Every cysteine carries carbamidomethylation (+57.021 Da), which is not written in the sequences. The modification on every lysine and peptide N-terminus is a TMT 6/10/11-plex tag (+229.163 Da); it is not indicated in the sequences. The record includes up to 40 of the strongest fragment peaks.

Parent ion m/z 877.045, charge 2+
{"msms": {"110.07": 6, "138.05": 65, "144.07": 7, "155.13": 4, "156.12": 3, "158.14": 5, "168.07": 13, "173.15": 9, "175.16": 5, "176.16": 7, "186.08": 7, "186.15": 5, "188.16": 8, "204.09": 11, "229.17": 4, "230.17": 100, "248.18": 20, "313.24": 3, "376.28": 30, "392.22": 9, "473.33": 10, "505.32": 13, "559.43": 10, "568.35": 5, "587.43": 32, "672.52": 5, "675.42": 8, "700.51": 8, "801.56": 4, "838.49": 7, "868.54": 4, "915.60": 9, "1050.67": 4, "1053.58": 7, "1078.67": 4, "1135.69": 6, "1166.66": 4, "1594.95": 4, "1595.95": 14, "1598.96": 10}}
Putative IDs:
#1 KITNYGIEK (confidence 99%)
Mods: only the fixed ones
Calculated monoisotopic mass: 1752.0754 Da
Intensity explained: 53%
Backbone bonds with an ion: 8 of 8
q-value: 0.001
Protein match: Keratocan (KERA, O60938)
Position in protein: 106-114
Species: Homo sapiens
Precursor neutral mass: 1752.075 Da
Matched peaks:
intact tag: 230.17
y1: 376.28
y2: 505.32
a1: 559.43
b6^2+: 568.35
b1: 587.43
a2: 672.52
y4: 675.42
b2: 700.51
b3: 801.56
y5: 838.49
p-17^2+: 868.54
b4: 915.60
a5: 1050.67
y7: 1053.58
b5: 1078.67
b6: 1135.69
y8: 1166.66

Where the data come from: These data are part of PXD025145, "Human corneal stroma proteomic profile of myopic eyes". The analysed material came from Homo sapiens. Recorded for this sample: run type: fraction series; material: corneal stroma tissue (surgical lenticule); clinical group: myopia; tmt channels: low myopia (3 pools) and high myopia (3 pools); fraction: fraction 14. The digest was prepared with trypsin. Peptides were fragmented with HCD and the spectra were recorded on Q Exactive.